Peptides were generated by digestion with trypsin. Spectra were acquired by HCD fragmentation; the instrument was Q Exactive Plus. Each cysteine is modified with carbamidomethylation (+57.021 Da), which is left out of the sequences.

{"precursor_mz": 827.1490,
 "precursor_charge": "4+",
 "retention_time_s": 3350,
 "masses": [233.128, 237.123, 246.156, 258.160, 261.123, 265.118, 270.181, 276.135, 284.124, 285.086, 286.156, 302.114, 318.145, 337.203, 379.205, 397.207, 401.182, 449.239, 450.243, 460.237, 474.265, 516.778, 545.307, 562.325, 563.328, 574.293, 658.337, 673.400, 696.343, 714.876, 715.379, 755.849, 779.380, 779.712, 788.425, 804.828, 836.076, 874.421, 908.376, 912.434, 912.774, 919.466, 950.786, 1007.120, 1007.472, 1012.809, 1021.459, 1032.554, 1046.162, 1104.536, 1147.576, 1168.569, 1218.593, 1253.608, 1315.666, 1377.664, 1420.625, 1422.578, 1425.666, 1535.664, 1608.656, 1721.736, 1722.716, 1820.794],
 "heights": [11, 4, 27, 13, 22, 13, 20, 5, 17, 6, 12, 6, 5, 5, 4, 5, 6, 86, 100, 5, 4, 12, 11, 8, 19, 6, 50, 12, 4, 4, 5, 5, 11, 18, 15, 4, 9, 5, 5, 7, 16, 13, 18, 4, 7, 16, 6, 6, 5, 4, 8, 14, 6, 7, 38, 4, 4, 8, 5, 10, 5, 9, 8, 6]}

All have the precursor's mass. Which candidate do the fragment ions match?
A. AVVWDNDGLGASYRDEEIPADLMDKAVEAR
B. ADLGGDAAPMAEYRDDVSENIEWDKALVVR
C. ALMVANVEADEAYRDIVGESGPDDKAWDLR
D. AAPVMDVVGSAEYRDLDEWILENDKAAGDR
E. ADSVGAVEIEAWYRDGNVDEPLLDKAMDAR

Candidate A.

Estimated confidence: 99%
Fragment ions: y2+ (246.16), int(VW-CO) (258.16), b3+ (270.18), int(PAD) (284.12), int(VW) (286.16), int(WD) (302.11), y6++ (337.20), int(IPAD) (397.21), int(VWD) (401.18), y8++ (460.24), y4+ (474.27), y9++ (516.78), y5+ (545.31), y10++ (574.29), y12++ (658.34), y6+ (673.40), y13++ (714.88), y13++ iso1 (715.38), y21+++ (779.38), y21+++ iso1 (779.71), y7+ (788.43), y23+++ (836.08), y24+++ (874.42), y25+++ (912.43), y25+++ iso1 (912.77), y8+ (919.47), y26+++ (950.79), y27+++ (1012.81), y9+ (1032.55), y19++ (1104.54), y10+ (1147.58), y21++ (1168.57), y23++ (1253.61), y12+ (1315.67), y26++ (1425.67)